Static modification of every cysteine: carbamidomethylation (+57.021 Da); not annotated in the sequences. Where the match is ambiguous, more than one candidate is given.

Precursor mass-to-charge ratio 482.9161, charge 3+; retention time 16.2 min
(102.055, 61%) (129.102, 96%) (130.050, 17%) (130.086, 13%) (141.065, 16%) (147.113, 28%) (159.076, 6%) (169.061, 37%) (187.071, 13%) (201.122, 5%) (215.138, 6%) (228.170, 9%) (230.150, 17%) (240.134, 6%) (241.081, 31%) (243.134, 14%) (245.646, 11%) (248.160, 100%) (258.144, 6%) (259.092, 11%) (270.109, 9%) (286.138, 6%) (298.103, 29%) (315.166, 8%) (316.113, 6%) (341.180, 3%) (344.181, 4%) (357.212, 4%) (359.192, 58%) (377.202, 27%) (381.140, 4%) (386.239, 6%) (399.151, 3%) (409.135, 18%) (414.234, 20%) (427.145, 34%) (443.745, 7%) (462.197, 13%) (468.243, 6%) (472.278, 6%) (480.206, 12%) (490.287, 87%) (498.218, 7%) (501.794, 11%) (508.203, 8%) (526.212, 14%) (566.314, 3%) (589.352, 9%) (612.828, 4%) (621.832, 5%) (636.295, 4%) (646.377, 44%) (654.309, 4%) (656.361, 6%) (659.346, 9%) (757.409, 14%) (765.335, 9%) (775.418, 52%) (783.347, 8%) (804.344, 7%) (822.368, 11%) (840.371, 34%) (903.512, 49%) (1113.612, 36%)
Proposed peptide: EGEEVKEGVIETK
Certainty: 99%
Modified residues: none
Precursor error: +1.0 ppm
Intensity explained: 86%
Protein match: Phospholipase/carboxylesterase/thioesterase domain-containing protein (SMACR_08347, A0A8S8ZPJ5)
Position in protein: 174-186
Species: Sordaria macrospora
Neutral mass: 1445.726 Da
Order not fixed by the main ion series: none
Matched peaks: 102.055 = a1, 129.102 = y1-H2O, 130.086 = y1-NH3, 147.113 = y1, 159.076 = a2, 169.061 = b2-H2O, 187.071 = b2, 215.138 = int IE-CO, 228.170 = int VK, 230.150 = y2-H2O, 240.134 = int KE-H2O, 241.081 = int EE-H2O, 243.134 = int IE, 245.646 = y4(2+), 248.160 = y2, 258.144 = int KE, 259.092 = int EE, 286.138 = int EGV, 298.103 = b3-H2O, 315.166 = int KEG, 316.113 = b3, 344.181 = int IET, 357.212 = int EVK, 359.192 = y3-H2O, 377.202 = y3, 414.234 = int VKEG, 427.145 = b4-H2O, 443.745 = y8-NH3(2+), 472.278 = y4-H2O, 490.287 = y4, 501.794 = y9(2+), 526.212 = b5-H2O, 566.314 = y10(2+), 589.352 = y5, 621.832 = y11-H2O(2+), 646.377 = y6, 654.309 = b6-H2O, 659.346 = y12(2+), 757.409 = y7-H2O, 775.418 = y7, 783.347 = b7-H2O, 840.371 = b8-H2O, 903.512 = y8, 1113.612 = y10-H2O

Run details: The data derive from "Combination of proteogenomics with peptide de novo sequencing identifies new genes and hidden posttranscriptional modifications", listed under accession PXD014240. Sample species: Sordaria macrospora. Experimental condition: strain: R19027 (wild type); genotype: wild type; genome: PRJNA391581; material: mycelium; time: 7 days; medium: BMM liquid medium; method: trypsin digestion, pH 8. Protein cleavage by trypsin.